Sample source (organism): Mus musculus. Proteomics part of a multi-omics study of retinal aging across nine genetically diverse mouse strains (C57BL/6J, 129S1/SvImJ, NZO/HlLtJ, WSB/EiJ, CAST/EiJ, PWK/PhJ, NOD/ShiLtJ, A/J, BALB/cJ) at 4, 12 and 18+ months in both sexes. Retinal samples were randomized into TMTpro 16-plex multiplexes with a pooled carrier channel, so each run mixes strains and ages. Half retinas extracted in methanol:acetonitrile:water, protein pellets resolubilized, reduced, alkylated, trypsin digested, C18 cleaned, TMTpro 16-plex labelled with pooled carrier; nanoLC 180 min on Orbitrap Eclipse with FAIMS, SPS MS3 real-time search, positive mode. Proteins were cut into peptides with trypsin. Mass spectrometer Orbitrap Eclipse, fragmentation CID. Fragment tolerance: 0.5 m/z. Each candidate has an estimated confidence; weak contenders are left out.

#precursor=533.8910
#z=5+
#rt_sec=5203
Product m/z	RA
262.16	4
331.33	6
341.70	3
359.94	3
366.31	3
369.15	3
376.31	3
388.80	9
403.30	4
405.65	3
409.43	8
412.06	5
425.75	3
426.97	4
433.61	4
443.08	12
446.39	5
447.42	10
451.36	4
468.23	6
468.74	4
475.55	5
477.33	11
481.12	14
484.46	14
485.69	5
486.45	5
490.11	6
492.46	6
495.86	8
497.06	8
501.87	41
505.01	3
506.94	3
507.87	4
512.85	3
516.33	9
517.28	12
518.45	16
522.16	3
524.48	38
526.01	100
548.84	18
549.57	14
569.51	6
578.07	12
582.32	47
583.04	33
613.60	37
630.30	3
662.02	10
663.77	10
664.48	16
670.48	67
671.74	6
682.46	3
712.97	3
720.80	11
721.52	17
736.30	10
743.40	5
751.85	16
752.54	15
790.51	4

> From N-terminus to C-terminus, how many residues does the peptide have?
14 residues in total.

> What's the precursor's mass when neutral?
(m/z − 1.00728) × 5 = 2664.419 Da.

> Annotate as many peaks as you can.
451.36 (y1); 526.01 (y6++); 582.32 (y7++); 388.80 (y7+++); 663.77 (y8++); 443.08 (y8+++); 720.80 (y9++); 481.12 (y9+++); 484.46 (b3++); 548.84 (b4++); 613.60 (b5++); 670.48 (b6++); 751.85 (b7++)

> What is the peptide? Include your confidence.
[+304.2071]-K[+304.2071]DDEENYLDLFSHK[+304.2071]
Conf.: 0.99
Other possibilities: none

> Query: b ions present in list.
b3, b4, b5, b6 and b7.

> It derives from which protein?
KH domain-containing, RNA-binding, signal transduction-associated protein 1 (Khdrbs1, Q60749), residues 139 to 152.

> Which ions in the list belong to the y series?
y1, y6, y7, y8 and y9.